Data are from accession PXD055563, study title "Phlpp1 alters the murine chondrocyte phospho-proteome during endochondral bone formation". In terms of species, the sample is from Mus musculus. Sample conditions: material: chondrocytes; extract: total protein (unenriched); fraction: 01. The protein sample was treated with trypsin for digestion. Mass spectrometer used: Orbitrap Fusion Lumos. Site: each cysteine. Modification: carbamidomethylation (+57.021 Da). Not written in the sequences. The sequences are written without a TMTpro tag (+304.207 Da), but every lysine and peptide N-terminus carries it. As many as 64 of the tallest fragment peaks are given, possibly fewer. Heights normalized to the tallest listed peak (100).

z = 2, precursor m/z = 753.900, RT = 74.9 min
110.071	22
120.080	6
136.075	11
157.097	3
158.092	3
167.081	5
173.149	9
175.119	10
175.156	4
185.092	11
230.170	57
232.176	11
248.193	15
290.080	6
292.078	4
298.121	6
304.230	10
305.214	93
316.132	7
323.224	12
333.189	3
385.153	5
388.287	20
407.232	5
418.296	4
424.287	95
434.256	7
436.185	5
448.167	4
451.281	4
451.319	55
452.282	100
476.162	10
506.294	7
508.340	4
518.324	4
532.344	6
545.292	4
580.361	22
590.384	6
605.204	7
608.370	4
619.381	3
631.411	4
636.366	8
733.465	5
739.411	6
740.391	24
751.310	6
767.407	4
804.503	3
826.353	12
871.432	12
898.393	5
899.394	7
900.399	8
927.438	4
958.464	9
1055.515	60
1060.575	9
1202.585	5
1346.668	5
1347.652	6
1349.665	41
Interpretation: FPSMCEK 99%
Chemical formula: C54[13C]14H109N11[15N]4O18S2 | Calculated mass: 1505.7868 Da | Cleavages seen: 6 of 6 | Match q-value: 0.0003 | Neutral mass: 1505.785 Da
Identified fragments:
| m/z | ion |
|---|---|
| 451.319 | y1 |
| 580.361 | y2 |
| 740.391 | y3 |
| 871.432 | y4 |
| 958.464 | y5 |
| 1055.515 | y6 |
| 452.282 | b1 |
| 636.366 | b3 |
| 767.407 | b4 |
| 927.438 | b5 |
| 424.287 | a1 |
| 608.370 | a3 |
| 739.411 | a4 |
| 157.097 | internal-PS-CO |
| 167.081 | internal-PS-H2O |
| 185.092 | internal-PS |
| 290.080 | internal-CE |
| 292.078 | internal-MC |
| 298.121 | internal-PSM-H2O |
| 316.132 | internal-PSM |
| 476.162 | internal-PSMC |
| 605.204 | internal-PSMCE |
| 120.080 | imm(F) |
| 305.214 | intact tag |